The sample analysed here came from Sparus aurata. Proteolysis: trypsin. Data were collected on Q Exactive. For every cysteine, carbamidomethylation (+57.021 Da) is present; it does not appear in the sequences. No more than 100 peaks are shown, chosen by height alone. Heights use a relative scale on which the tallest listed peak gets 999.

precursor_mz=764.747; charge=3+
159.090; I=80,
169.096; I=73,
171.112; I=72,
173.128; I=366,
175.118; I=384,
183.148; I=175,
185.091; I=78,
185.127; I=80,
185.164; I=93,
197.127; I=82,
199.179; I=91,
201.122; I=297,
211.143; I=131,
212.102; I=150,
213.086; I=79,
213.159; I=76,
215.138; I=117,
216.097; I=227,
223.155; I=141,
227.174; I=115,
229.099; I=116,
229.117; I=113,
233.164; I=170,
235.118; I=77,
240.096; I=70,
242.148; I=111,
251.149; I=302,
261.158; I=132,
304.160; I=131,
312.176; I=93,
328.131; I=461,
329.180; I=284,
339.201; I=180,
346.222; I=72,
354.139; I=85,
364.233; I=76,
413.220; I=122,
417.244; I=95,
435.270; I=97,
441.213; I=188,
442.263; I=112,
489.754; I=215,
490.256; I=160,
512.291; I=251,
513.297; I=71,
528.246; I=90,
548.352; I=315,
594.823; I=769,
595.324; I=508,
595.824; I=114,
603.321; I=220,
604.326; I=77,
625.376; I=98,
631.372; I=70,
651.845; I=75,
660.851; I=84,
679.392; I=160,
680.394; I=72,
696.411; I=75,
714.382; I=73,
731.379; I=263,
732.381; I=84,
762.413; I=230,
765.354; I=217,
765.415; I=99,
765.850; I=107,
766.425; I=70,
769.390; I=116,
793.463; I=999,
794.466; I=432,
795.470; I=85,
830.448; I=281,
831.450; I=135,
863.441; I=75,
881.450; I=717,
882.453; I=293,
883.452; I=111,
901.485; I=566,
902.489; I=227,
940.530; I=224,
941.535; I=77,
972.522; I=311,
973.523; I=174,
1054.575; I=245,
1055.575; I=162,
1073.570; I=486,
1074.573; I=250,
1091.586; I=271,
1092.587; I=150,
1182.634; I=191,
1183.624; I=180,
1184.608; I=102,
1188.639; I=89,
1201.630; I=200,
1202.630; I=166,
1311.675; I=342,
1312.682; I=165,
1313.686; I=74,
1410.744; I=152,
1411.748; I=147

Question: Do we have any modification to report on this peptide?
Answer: No.

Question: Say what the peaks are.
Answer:
* 159.09 = Imm-W
* 175.12 = y1+
* 223.16 = a2+
* 242.15 = int. AAV
* 251.15 = b2+
* 304.16 = y2+
* 339.20 = int. PLQ
* 346.22 = b3-H2O+
* 364.23 = b3+
* 417.24 = y3+
* 435.27 = b4+
* 489.75 = b9++
* 490.26 = b9++ isotope
* 548.35 = b5+
* 603.32 = y4+
* 604.33 = y4+ isotope
* 651.85 = b12-H2O++
* 660.85 = b12++
* 679.39 = b6+
* 680.39 = b6+ isotope
* 731.38 = y5+
* 732.38 = y5+ isotope
* 830.45 = y6+
* 831.45 = y6+ isotope
* 863.44 = b8-H2O+
* 881.45 = b8+
* 882.45 = b8+ isotope
* 883.45 = b8+ 2nd isotope
* 901.49 = y7+
* 902.49 = y7+ isotope
* 972.52 = y8+
* 973.52 = y8+ isotope
* 1073.57 = y9+
* 1074.57 = y9+ isotope
* 1091.59 = b10+
* 1092.59 = b10+ isotope
* 1184.61 = y10-NH3+
* 1201.63 = y10+
* 1202.63 = y10+ isotope

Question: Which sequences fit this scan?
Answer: HLLALMSDPLQTAAVQWLER, 99%

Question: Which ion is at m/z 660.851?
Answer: The peak at m/z 660.851 comes from b12++, that is, the first 12 residues (HLLALMSDPLQT), charge 2+.

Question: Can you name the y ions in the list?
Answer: y1, y2, y3, y4, y5, y6, y7, y8, y9 and y10.

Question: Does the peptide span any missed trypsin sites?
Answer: None.

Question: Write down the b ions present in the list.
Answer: b2, b3, b4, b5, b6, b8, b9, b10 and b12.